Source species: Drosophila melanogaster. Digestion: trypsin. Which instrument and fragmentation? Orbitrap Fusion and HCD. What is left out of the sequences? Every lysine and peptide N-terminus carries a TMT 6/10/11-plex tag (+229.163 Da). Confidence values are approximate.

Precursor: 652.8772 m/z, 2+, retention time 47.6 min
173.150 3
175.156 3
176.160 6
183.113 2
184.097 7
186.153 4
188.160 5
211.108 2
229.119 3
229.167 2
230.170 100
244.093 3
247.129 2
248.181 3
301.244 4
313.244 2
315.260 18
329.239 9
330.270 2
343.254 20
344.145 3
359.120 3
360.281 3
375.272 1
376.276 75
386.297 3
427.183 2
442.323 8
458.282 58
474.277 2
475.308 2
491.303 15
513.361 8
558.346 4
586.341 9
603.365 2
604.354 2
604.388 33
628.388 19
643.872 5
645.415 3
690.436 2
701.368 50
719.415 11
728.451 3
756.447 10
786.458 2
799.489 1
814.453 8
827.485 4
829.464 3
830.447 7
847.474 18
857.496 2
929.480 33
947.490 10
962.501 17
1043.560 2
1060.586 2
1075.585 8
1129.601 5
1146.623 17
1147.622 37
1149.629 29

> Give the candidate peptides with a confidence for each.
LDQDLDK
Posterior probability: 99%

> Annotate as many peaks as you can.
{"376.276": "y1", "491.303": "y2", "604.388": "y3", "719.415": "y4", "847.474": "y5", "962.501": "y6", "343.254": "b1", "458.282": "b2", "586.341": "b3", "701.368": "b4", "814.453": "b5", "929.480": "b6", "474.277": "y2-NH3", "829.464": "y5-H2O", "830.447": "y5-NH3", "315.260": "a1", "558.346": "a3", "786.458": "a5", "643.872": "parent-H2O^2", "229.119": "int(DL)", "244.093": "int(DQ)", "344.145": "int(DLD)", "359.120": "int(DQD)", "230.170": "tag ion"}

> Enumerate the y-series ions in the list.
y1, y2, y3, y4, y5 and y6.

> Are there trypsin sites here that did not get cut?
No site was missed.

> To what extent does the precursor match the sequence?
With a calculated m/z of 652.8767, the error comes to +0.7 ppm.